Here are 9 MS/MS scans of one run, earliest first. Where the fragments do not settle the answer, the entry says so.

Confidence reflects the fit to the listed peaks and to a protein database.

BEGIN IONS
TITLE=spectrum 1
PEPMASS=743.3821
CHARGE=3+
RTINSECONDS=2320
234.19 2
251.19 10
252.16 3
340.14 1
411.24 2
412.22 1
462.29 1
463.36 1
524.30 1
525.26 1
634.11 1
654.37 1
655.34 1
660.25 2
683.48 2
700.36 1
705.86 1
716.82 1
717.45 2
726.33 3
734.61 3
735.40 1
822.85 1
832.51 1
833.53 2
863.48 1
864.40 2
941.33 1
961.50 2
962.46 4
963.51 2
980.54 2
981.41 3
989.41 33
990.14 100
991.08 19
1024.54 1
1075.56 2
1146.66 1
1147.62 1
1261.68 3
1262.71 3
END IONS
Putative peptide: LHPGQKPEQSYVEQC[Carbamidomethyl]LTGR selected as M+1
Est. probability: 0.80
Runners-up: n/a
Annotation:
mz,ion
234.19,b2-17
251.19,b2
726.33,y12-18^2+
734.61,y6
962.46,y8
963.51,y8 isotope
989.41,y17^2+

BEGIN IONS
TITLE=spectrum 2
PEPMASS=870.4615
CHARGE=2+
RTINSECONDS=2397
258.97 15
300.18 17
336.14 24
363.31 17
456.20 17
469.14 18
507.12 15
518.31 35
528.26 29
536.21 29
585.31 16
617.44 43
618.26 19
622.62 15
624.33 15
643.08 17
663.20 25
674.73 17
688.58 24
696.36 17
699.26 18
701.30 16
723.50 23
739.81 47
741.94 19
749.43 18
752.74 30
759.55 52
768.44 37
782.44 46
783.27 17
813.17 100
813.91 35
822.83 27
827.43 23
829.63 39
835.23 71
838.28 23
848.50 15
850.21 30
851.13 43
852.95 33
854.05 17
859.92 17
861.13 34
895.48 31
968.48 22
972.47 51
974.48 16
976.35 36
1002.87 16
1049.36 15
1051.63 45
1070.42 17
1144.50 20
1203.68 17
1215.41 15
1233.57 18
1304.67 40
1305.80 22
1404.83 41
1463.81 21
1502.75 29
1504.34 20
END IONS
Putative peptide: VHVVTC[Carbamidomethyl]AVNAAQNVEK selected as M+1
Est. probability: 0.99
Runners-up: n/a
Theoretical neutral mass: 1737.8832 Da
Annotation:
mz,ion
336.14,b3
518.31,b5-18
536.21,b5
617.44,y5
618.26,y5 isotope
688.58,y6
696.36,b6
749.43,b7-18
759.55,y7
848.50,b8-18
861.13,precursor-18^2+
972.47,y9
1051.63,b10
1203.68,y11
1233.57,b12-17
1304.67,y12
1305.80,y12 isotope
1463.81,b14
1502.75,y14

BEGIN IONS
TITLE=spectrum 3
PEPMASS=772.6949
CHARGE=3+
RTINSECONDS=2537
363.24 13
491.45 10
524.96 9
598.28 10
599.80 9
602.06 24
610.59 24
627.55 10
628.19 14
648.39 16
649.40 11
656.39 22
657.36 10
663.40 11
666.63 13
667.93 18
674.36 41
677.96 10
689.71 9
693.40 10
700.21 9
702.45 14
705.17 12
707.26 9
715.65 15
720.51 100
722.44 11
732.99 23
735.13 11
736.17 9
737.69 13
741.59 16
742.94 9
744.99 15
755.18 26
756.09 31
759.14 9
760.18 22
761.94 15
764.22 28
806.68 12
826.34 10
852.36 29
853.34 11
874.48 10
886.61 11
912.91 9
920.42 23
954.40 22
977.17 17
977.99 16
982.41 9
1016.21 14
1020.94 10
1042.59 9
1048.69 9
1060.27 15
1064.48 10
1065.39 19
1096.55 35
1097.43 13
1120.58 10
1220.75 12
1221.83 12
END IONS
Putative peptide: SIQEYRDTAGVDEGM[Oxidation]N[Deamidated]GLSTR
Est. probability: 0.70
Runners-up: n/a
Annotation:
mz,ion
363.24,y3
491.45,y9^2+
598.28,y11^2+
648.39,y6
732.99,b13^2+
852.36,y8
853.34,y8 isotope
874.48,b7-18
1020.94,b19^2+
1064.48,b9
1096.55,y10
1097.43,y10 isotope
1220.75,b11
1221.83,b11 isotope

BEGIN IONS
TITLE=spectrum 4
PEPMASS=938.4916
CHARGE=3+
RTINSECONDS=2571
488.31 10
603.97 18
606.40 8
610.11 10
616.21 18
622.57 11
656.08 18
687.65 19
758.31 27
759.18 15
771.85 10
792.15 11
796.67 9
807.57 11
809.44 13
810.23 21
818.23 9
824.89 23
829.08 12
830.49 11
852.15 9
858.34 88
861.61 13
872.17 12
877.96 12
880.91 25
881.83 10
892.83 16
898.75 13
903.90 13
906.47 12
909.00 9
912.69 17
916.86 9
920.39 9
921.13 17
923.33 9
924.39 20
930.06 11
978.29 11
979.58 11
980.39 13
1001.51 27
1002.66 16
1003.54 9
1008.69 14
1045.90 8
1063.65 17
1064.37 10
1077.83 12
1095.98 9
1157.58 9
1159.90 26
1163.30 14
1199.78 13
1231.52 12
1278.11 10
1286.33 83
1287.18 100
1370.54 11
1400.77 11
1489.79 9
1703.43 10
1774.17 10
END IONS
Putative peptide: LKPVGEVC[Carbamidomethyl]VAGQEC[Carbamidomethyl]KGVATAAAGAAGGGAR selected as M+1
Est. probability: 0.90
Runners-up: n/a
Theoretical neutral mass: 2811.4120 Da
Annotation:
mz,ion
488.31,y6
606.40,b6-18
616.21,y8
758.31,y10
759.18,y10 isotope
852.15,y19^2+
880.91,y20^2+
906.47,b17^2+
1001.51,y13
1002.66,y13 isotope
1045.90,y23^2+
1063.65,b21^2+
1157.58,y15
1159.90,y25^2+
1163.30,b24^2+
1286.33,y28^2+

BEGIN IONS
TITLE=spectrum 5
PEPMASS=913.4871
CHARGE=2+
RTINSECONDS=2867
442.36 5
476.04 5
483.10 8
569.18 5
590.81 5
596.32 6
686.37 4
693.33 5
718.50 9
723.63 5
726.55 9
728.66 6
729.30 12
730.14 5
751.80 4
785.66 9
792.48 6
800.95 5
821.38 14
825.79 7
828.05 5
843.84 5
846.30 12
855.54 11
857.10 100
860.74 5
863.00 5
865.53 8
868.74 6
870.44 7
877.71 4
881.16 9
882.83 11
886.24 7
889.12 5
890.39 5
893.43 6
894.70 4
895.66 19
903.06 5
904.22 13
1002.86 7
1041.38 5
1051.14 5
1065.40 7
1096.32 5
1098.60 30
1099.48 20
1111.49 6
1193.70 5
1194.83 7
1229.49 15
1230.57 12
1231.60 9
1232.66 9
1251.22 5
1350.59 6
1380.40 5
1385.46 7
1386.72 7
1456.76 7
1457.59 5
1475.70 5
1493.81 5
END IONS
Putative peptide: ALAIAGVMGGEHSGVAAGTR selected as M+1
Est. probability: 0.99
Runners-up: n/a
Theoretical neutral mass: 1823.9312 Da
Annotation:
mz,ion
596.32,b7
718.50,y8
729.30,y16^2+
785.66,y17^2+
821.38,y18^2+
855.54,y9
877.71,y19^2+
904.22,precursor-18^2+
1098.60,y12
1099.48,y12 isotope
1229.49,y13
1230.57,y13 isotope
1456.76,y16
1457.59,y16 isotope

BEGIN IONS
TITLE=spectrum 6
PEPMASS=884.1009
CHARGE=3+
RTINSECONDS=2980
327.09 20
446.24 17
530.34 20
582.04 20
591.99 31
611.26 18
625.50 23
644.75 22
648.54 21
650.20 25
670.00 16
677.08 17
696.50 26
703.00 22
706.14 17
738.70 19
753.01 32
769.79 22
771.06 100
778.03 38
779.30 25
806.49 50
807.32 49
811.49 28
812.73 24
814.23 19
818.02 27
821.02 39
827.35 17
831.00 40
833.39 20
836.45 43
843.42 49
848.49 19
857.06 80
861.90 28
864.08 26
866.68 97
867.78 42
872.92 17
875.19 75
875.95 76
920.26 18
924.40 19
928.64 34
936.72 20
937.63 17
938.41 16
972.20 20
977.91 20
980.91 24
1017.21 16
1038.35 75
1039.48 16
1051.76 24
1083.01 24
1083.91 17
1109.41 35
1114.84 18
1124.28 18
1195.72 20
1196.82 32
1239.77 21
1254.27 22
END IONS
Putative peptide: MKADIHPNYVEIEATC[Carbamidomethyl]SC[Carbamidomethyl]GNVIK selected as M+1
Est. probability: 0.98
Runners-up: n/a
Theoretical neutral mass: 2648.2397 Da
Annotation:
mz,ion
446.24,b4
530.34,y5
650.20,b11^2+
706.14,b12^2+
771.06,b13^2+
806.49,b14^2+
857.06,b15^2+
936.72,b16^2+
977.91,y17^2+
980.91,b17^2+
1038.35,y9
1039.48,y9 isotope
1109.41,y10
1195.72,y21^2+ or b21^2+

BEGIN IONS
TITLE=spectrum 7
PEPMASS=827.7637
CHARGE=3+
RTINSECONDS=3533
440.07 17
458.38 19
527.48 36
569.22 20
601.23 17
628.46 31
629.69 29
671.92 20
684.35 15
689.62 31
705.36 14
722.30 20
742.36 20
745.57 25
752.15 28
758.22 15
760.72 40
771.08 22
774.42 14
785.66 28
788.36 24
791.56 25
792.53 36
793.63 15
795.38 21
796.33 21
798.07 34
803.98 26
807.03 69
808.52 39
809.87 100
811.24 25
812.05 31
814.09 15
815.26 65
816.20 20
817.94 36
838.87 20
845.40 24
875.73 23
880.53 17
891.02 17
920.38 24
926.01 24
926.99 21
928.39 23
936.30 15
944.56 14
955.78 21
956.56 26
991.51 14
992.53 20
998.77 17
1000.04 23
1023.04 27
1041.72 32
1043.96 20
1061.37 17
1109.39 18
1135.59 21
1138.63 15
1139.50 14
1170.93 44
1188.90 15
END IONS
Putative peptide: MNLHEYQGKQLFAEYGLPVSR selected as M+1
Est. probability: 0.99
Runners-up: n/a
Theoretical neutral mass: 2479.2318 Da
Annotation:
mz,ion
458.38,y4
628.46,y6
671.92,b11^2+
745.57,b12^2+ or y13-18^2+
788.36,b6
791.56,y7
845.40,b14^2+
920.38,y8
955.78,b16^2+
991.51,y9
1138.63,y10

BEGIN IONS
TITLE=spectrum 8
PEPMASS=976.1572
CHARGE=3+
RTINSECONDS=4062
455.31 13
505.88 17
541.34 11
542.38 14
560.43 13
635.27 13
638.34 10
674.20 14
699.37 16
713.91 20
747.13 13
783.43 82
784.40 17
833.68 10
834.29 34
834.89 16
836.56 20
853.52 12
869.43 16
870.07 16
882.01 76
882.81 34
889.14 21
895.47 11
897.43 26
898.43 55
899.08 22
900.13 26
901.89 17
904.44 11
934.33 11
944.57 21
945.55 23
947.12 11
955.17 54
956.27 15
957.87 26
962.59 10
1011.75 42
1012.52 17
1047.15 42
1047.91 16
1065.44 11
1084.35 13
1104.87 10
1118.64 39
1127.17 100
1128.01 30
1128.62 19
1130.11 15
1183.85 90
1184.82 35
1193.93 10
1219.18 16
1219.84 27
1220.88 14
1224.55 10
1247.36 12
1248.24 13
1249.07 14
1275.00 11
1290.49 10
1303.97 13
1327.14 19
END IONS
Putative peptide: SSVSQAIC[Carbamidomethyl]ALNGATPIEGDAFHPAENIR selected as M+1
Est. probability: 0.85
Runners-up: n/a
Theoretical neutral mass: 2924.4087 Da
Annotation:
mz,ion
560.43,b6
699.37,y6
783.43,y14^2+
834.29,y15^2+
836.56,y7
869.43,y16^2+
898.43,y17^2+
904.44,b9
955.17,y18^2+
1011.75,y19^2+
1047.15,y20^2+
1127.17,y21^2+
1183.85,y22^2+
1219.18,y23^2+
1327.14,y25^2+

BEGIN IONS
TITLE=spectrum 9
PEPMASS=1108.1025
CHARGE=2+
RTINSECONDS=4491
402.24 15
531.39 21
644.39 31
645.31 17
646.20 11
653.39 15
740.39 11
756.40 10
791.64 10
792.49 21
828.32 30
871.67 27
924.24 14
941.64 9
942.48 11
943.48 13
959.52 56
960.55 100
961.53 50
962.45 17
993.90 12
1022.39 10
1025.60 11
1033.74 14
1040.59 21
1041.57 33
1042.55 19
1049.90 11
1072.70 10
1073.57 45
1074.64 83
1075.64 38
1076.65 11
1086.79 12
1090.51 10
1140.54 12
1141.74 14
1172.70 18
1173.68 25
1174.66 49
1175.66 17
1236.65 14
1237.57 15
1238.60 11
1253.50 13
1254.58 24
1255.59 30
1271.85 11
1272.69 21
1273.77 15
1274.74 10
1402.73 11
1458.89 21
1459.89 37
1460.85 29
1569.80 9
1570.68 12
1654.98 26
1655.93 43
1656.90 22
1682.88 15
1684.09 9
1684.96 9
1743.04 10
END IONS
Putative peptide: LGWDSPVGEVVN[Deamidated]PAFIELGGR selected as M+2
Est. probability: 0.90
Runners-up: n/a
Theoretical neutral mass: 2212.1164 Da
Annotation:
mz,ion
402.24,y4
531.39,y5
644.39,y6
645.31,y6 isotope
791.64,y7
871.67,y17^2+
941.64,b9 or y9-18
942.48,y9-17
959.52,y9
1040.59,b10
1041.57,y20-18^2+
1074.64,y10
1075.64,y10 isotope
1173.68,y11
1236.65,b12-18
1237.57,b12-17
1238.60,b12-17 isotope
1254.58,b12
1272.69,y12
1273.77,y12 isotope
1458.89,y14
1569.80,b15
1654.98,y16
1682.88,b16

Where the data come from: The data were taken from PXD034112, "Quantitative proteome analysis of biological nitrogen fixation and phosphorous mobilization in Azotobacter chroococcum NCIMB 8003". Conditions of this sample: organism: Azotobacter chroococcum; strain: NCIMB 8003; material: cells. Digestion protease: trypsin. Recorded with CID fragmentation (instrument: Orbitrap Fusion). Fragments were measured at unit resolution, so match them within 0.5 m/z.